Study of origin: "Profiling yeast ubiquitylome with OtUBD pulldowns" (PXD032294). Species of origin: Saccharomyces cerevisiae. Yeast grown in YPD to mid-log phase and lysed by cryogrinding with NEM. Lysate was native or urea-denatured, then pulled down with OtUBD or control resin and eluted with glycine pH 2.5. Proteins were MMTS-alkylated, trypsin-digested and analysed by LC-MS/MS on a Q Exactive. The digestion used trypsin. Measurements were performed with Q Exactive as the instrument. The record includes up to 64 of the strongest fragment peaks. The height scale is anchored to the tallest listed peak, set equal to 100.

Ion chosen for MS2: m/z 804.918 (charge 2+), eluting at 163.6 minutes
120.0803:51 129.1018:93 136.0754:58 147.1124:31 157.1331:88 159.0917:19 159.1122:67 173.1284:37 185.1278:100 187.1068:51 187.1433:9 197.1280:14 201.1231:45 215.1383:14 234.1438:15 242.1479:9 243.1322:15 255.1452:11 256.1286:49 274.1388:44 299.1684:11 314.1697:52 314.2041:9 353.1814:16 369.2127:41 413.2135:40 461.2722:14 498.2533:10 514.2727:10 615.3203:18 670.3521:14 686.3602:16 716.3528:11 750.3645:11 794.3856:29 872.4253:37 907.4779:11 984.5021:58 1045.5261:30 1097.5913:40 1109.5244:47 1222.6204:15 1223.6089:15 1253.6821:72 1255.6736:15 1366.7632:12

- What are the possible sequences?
  SVSLLSDIWM[Oxidation]NISK
Conf.: 0.99

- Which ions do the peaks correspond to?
  129.1018 (y1-H2O); 147.1124 (y1); 159.0917 (imm W); 159.1122 (a2); 187.1068 (b2); 234.1438 (y2); 256.1286 (b3-H2O); 274.1388 (b3); 314.2041 (int. SLL); 369.2127 (b4-H2O); 461.2722 (y4); 794.3856 (y6); 907.4779 (y7); 1045.5261 (y9-CH4SO); 1109.5244 (y9); 1222.6204 (y10)

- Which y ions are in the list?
  y1, y2, y4, y6, y7, y9 and y10.